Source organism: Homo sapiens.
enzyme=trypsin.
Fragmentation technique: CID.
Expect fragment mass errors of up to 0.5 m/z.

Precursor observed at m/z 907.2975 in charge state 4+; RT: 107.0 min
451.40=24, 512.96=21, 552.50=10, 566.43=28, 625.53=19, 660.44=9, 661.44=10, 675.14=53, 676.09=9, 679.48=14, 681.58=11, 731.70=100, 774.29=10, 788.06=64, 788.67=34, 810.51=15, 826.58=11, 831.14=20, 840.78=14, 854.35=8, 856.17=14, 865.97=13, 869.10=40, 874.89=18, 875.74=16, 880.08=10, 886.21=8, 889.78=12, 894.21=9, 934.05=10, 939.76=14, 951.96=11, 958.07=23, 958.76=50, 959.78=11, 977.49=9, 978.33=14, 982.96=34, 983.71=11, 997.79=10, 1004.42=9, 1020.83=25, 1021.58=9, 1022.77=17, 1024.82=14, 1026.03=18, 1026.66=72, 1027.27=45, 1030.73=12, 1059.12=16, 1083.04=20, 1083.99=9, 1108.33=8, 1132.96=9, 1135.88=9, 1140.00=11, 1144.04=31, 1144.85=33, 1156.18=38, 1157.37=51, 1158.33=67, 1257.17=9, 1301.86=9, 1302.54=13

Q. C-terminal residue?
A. Lysine (K)

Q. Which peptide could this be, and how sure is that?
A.
1) (+304.21)-K(+304.21)ESAPQVLLPEEEK(+304.21)IIVEETK(+304.21)	99%

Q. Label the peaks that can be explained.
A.
y_1	451.40
b_4^2+	512.96
y_2	552.50
b_6^2+	625.53
b_7^2+	675.14
y_3	681.58
b_8^2+	731.70
b_9^2+	788.06
y_4	810.51
b_15^3+	869.10
y_11^2+	978.33
b_18^3+	982.96
y_6	1022.77
b_4	1024.82
y_12^2+	1026.66
y_13^2+	1083.04
y_7	1135.88
y_14^2+	1140.00
y_17^2+	1301.86

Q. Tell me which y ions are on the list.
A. y1, y2, y3, y4, y6, y7, y11, y12, y13, y14 and y17.

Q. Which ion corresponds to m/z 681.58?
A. The peak at m/z 681.58 comes from y_3, that is, the last 3 residues (ETK), charge 1+.

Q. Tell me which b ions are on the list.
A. b4, b6, b7, b8, b9, b15 and b18.